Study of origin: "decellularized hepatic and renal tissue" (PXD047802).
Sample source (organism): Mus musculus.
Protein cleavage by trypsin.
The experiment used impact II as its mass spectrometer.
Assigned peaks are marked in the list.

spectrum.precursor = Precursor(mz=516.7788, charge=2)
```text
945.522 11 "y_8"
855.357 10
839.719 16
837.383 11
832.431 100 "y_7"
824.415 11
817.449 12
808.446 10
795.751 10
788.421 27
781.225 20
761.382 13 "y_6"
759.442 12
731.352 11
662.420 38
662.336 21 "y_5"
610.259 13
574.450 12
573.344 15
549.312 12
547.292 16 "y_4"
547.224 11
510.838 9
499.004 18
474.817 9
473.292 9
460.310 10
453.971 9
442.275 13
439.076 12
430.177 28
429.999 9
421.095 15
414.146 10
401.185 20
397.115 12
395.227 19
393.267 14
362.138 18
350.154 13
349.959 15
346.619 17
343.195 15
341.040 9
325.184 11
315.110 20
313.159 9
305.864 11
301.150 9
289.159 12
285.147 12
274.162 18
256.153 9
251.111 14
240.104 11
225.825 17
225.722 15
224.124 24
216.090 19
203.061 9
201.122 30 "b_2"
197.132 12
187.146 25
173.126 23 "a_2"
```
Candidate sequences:
#1 SLAVDWVSR [0.99]
Modifications: none
Explained intensity: 21%
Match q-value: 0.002
Taxon: Mus musculus
Order not fixed by the main ion series: W6-R9